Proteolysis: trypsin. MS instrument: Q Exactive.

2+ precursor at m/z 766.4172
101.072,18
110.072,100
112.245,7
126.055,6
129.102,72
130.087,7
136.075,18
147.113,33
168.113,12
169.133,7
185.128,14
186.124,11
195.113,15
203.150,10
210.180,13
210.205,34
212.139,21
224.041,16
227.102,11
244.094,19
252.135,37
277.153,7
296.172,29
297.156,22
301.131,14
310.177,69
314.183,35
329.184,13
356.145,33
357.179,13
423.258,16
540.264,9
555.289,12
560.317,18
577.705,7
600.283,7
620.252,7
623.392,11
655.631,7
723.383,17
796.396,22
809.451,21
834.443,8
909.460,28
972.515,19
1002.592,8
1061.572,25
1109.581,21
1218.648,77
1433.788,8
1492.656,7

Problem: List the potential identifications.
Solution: KGQPVIADYHIYK - 99%

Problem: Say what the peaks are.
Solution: 101.072 = imm(Q), 110.072 = imm(H), 129.102 = y1-18, 130.087 = y1-17, 136.075 = imm(Y), 147.113 = y1, 168.113 = b2-18, 185.128 = internal IA, 186.124 = b2, 277.153 = internal IY, 296.172 = b3-18, 297.156 = b3-17, 301.131 = internal YH, 310.177 = y2, 314.183 = b3, 423.258 = y3, 555.289 = b10^2, 560.317 = y4, 623.392 = b6, 723.383 = y5, 809.451 = b8, 909.460 = y7, 972.515 = b9, 1109.581 = b10, 1218.648 = y10

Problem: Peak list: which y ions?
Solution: y1, y2, y3, y4, y5, y7 and y10.

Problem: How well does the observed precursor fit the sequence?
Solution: Against the calculated m/z of 766.4170, the error is +0.3 ppm.